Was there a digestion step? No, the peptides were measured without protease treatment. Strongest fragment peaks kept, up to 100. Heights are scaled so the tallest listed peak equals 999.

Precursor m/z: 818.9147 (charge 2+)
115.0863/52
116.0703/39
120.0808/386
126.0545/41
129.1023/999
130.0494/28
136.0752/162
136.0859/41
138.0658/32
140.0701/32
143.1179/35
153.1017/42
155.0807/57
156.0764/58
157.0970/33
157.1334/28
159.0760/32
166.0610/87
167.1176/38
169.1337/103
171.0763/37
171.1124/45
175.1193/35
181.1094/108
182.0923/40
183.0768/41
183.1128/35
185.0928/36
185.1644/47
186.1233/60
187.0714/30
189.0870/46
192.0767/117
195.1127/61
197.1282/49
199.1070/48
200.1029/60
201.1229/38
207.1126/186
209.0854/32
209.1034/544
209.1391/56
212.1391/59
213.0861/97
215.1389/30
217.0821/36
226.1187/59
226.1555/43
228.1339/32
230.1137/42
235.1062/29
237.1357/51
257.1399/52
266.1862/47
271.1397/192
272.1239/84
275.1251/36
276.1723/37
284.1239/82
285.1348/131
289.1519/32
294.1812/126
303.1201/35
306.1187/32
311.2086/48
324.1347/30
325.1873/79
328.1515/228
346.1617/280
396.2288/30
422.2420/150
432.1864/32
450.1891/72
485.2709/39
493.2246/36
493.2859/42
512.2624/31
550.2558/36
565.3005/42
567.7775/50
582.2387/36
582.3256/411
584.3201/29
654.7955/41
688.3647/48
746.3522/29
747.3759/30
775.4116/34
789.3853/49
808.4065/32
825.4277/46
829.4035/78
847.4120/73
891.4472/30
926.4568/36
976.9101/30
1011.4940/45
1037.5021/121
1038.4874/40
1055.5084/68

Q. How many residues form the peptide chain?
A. Residue count: 15.

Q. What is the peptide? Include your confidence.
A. AHHFGKEFTPPVQAA [0.99]

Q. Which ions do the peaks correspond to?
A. y3 +QAA 289.1519 | y5 +PV 485.2709 | y6 +P 582.3256 | b2 +AH 209.1034 | b3 +H 346.1617 | b4 +F 493.2246 | b5 +G 550.2558 | b9 1055.5084 | y3-18 271.1397 | y3-17 272.1239 | y6-17 565.3005 | b3-18 328.1515 | b7-18 789.3853 | b9-18 1037.5021 | b9-17 1038.4874 | b10-18^2 567.7775 | a2 181.1094 | int. PPV 294.1812 | int. PVQ 325.1873 | int. PPVQ 422.2420 | F immonium 120.0808

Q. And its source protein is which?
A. Hemoglobin subunit beta (HBB, P68871), residues 116 to 130.

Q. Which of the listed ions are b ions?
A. b2, b3, b4, b5 and b9.

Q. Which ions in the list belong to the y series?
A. y3, y5 and y6.

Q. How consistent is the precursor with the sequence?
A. The deviation from the calculated m/z of 818.9152 is -0.6 ppm.